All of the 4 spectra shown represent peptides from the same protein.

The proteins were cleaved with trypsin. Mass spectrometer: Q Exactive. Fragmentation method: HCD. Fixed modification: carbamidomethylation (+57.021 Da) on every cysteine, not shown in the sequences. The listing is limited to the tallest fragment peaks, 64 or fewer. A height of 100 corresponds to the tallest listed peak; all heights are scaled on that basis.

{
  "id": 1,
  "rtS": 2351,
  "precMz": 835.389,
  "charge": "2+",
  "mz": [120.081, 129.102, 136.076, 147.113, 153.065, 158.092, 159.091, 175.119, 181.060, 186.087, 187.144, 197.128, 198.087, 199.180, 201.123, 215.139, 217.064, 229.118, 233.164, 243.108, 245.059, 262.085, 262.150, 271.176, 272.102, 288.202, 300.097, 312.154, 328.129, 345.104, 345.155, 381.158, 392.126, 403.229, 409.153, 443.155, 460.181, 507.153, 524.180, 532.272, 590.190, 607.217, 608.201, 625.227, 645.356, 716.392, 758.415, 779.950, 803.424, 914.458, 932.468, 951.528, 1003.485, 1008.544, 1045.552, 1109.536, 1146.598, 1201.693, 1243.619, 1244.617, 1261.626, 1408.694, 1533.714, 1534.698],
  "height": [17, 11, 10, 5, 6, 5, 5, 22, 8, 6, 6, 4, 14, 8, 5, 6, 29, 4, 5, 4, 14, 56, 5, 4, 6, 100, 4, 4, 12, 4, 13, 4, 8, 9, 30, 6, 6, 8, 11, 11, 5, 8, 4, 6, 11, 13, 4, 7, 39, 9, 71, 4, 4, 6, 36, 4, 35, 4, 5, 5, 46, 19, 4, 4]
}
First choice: M(+15.99)NFDTIESAIEDIR
P(correct): 99%
Fragment assignments: 120.081 imm F | 158.092 y1-NH3+ | 175.119 y1+ | 187.144 int(TI-CO) | 197.128 int(TI-H2O) | 198.087 b2-CH4SO+ | 201.123 int(DI-CO) | 215.139 int(TI) | 229.118 int(DI) | 245.059 b2-NH3+ | 262.085 b2+ | 271.176 y2-NH3+ | 288.202 y2+ | 345.155 b3-CH4SO+ | 381.158 a3+ | 392.126 b3-NH3+ | 403.229 y3+ | 409.153 b3+ | 460.181 b4-CH4SO+ | 507.153 b4-NH3+ | 524.180 b4+ | 532.272 y4+ | 607.217 b5-H2O+ | 608.201 b5-NH3+ | 625.227 b5+ | 645.356 y5+ | 716.392 y6+ | 803.424 y7+ | 914.458 y8-H2O+ | 932.468 y8+ | 1045.552 y9+ | 1146.598 y10+ | 1243.619 y11-H2O+ | 1244.617 y11-H2O+ iso1 | 1261.626 y11+ | 1408.694 y12+

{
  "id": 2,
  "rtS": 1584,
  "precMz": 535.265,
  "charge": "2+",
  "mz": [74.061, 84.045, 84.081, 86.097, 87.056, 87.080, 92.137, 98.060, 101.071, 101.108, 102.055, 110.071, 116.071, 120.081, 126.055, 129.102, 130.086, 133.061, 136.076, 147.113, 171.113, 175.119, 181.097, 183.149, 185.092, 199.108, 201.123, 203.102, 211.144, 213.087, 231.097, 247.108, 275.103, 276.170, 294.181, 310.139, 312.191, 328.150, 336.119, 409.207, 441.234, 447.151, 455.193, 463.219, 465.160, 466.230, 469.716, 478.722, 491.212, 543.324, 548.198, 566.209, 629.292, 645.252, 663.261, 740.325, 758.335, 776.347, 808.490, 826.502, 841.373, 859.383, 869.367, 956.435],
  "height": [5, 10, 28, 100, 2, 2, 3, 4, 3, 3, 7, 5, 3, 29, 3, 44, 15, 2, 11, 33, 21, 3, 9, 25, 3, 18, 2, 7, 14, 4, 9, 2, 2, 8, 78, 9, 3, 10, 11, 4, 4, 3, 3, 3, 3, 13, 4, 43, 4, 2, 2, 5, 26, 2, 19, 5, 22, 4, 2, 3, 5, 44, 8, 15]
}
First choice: LPTEYGDFK
P(correct): 99%
Fragment assignments: 74.061 imm T | 84.045 imm E-H2O | 84.081 imm K-NH3 | 86.097 imm L/I | 101.108 imm K | 102.055 imm E | 120.081 imm F | 129.102 y1-H2O+ | 130.086 y1-NH3+ | 136.076 imm Y | 147.113 y1+ | 171.113 int(PT-CO) | 181.097 int(PT-H2O) | 183.149 a2+ | 199.108 int(PT) | 203.102 int(TE-CO) | 211.144 b2+ | 213.087 int(TE-H2O) | 231.097 int(TE) | 276.170 y2-H2O+ | 294.181 y2+ | 310.139 int(PTE-H2O) | 312.191 b3+ | 328.150 int(PTE) | 336.119 int(YGD) | 409.207 y3+ | 441.234 b4+ | 465.160 int(EYGD) | 466.230 y4+ | 469.716 y8-H2O++ | 478.722 y8++ | 491.212 int(PTEY) | 629.292 y5+ | 663.261 int(PTEYGD) | 740.325 y6-H2O+ | 758.335 y6+ | 776.347 b7+ | 841.373 y7-H2O+ | 859.383 y7+ | 956.435 y8+

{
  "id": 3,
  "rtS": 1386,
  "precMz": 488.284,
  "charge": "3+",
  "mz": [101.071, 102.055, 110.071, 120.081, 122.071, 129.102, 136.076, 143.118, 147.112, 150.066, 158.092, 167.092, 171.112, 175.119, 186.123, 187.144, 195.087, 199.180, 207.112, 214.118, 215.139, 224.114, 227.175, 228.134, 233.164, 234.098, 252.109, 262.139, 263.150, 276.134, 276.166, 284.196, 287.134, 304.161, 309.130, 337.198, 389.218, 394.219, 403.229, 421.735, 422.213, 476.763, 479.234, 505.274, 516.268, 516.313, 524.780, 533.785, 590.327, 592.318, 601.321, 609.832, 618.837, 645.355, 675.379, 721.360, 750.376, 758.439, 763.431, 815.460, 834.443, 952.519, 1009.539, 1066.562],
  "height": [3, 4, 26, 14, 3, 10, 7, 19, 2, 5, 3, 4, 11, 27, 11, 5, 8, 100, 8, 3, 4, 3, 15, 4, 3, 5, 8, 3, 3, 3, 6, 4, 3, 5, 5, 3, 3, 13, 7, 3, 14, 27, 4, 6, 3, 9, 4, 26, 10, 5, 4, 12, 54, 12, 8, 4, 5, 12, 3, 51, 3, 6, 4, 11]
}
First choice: LIGLGGHGLEIVER
P(correct): 99%
Fragment assignments: 102.055 imm E | 110.071 imm H | 143.118 int(IG-CO) | 158.092 y1-NH3+ | 167.092 int(GH-CO) | 171.112 int(IG) | 175.119 y1+ | 195.087 int(GH) | 199.180 a2+ | 227.175 b2+ | 228.134 int(GLG) | 252.109 int(GGH) | 284.196 b3+ | 287.134 y2-NH3+ | 304.161 y2+ | 309.130 int(GGHG) | 403.229 y3+ | 476.763 y8++ | 505.274 y9++ | 516.313 y4+ | 524.780 y10-H2O++ | 533.785 y10++ | 590.327 y11++ | 609.832 y12-H2O++ | 618.837 y12++ | 645.355 y5+ | 675.379 y13++ | 758.439 y6+ | 815.460 y7+ | 952.519 y8+ | 1009.539 y9+ | 1066.562 y10+

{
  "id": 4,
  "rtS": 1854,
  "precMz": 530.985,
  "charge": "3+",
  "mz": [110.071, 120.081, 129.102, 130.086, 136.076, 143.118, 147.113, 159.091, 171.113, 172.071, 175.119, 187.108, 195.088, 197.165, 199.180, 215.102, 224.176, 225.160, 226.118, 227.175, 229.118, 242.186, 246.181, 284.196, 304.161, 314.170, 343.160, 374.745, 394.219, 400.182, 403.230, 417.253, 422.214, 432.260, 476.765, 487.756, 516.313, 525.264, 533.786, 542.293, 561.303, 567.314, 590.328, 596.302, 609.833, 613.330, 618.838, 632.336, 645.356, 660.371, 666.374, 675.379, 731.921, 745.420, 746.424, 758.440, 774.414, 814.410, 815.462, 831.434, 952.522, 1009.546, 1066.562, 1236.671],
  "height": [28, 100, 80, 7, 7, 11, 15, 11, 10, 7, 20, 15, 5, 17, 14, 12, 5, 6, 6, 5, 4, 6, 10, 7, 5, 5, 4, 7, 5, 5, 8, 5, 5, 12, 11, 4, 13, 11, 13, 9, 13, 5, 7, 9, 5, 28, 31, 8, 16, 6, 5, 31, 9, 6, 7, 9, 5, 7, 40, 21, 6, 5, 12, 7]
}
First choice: KLIGLGGHGLEIVER
P(correct): 99%
Fragment assignments: 110.071 imm H | 175.119 y1+ | 224.176 b2-H2O+ | 225.160 b2-NH3+ | 242.186 b2+ | 284.196 int(LIG) | 304.161 y2+ | 403.230 y3+ | 417.253 b9++ | 476.765 y8++ | 516.313 y4+ | 533.786 y10++ | 590.328 y11++ | 609.833 y12-H2O++ | 618.838 y12++ | 645.356 y5+ | 666.374 y13-H2O++ | 675.379 y13++ | 731.921 y14++ | 758.440 y6+ | 815.462 y7+ | 952.522 y8+ | 1009.546 y9+ | 1066.562 y10+ | 1236.671 y12+

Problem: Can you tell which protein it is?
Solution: Riboflavin biosynthesis protein RibBA (ribBA, A3DBL8, Acetivibrio thermocellus).

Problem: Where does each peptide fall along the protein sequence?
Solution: MNFDTIESAIEDIR (1-14), LPTEYGDFK (213-221), KLIGLGGHGLEIVER (357-371), LIGLGGHGLEIVER (358-371).

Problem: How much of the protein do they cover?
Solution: Coverage = 38/413 residues = 9%.